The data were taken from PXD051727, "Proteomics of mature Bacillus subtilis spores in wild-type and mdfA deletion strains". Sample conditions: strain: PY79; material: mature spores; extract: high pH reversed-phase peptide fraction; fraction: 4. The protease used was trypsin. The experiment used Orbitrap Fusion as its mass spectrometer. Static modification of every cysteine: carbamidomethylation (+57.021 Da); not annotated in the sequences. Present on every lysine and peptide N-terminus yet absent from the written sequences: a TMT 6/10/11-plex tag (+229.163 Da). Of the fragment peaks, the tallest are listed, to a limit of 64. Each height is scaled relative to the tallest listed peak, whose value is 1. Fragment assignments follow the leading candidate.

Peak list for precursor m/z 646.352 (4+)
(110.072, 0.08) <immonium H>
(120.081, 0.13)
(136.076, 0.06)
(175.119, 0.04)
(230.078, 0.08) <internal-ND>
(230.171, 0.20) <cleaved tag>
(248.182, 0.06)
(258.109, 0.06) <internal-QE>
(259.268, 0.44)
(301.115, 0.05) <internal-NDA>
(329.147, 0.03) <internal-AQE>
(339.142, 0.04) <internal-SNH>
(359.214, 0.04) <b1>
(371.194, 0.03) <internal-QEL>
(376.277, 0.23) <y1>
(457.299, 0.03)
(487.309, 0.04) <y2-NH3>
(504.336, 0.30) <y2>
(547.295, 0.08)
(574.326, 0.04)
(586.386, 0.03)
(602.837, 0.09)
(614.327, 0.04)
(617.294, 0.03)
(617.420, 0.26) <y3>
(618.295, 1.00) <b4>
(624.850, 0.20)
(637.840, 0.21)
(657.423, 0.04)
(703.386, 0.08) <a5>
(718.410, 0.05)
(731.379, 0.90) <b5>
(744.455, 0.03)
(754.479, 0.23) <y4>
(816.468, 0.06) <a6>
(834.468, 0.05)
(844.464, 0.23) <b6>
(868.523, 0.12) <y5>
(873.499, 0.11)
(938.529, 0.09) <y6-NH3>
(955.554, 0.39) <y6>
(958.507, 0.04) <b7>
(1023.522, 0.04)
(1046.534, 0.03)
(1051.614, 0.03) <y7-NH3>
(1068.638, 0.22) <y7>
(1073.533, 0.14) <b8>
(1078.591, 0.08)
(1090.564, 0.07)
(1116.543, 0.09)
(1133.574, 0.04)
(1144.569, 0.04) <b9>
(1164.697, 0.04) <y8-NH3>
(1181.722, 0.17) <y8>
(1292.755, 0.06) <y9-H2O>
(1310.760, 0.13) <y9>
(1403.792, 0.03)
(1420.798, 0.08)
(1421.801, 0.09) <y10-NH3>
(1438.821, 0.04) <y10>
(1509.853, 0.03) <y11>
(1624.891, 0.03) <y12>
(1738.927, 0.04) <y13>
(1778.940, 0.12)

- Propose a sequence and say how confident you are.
  ESGDLINDAQELISNHLQK
Probability: 99%